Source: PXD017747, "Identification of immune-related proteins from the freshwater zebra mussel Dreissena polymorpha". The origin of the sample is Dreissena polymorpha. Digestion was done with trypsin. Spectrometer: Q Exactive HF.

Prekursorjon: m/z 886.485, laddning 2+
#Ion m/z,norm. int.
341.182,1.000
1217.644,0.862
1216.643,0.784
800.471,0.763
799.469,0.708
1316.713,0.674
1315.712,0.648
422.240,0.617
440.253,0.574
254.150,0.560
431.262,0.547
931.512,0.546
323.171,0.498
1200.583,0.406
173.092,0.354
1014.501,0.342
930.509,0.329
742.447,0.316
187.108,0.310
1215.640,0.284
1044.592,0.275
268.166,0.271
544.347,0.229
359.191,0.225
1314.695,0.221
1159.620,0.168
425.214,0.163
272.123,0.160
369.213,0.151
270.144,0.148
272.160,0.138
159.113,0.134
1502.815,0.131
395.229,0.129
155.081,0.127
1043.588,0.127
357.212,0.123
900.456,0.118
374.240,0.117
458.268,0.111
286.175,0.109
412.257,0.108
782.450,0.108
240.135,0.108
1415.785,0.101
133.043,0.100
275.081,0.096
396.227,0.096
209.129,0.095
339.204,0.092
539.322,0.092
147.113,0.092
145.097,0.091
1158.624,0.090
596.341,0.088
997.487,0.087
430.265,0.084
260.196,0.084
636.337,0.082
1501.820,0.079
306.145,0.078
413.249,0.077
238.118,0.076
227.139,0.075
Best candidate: ATVSVVGDIMGPTLGNLK (0.99)
Monoisotopic mass: 1770.9550 Da
Backbone bonds with an ion: 15 of 17
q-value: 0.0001
From protein: Uncharacterized protein (DPMN_108189, A0A9D4QKP6)
Protein positions: 315-332
Organism: Dreissena polymorpha
Measured neutral mass: 1770.955 Da
Order not fixed by the main ion series: A1-T2, P12-T13
Annotated peaks: a2 145.097, y1 147.113, b2-H2O 155.081, int. VS-CO 159.113, b2 173.092, int. VS 187.108, b3-H2O 254.150, y2 260.196, int. VSV-H2O 268.166, int. VGD 272.123, b3 272.160, int. VSV 286.175, b4-H2O 341.182, y3-NH3 357.212, b4 359.191, int. GPTL 369.213, y3 374.240, y4-H2O 413.249, y4 431.262, b5-H2O 440.253, b6-H2O 539.322, y5 544.347, b7-H2O 596.341, y7 742.447, y8-NH3 782.450, y8 799.469, y9 930.509, y10 1043.588, y11 1158.624, y12 1215.640, y13 1314.695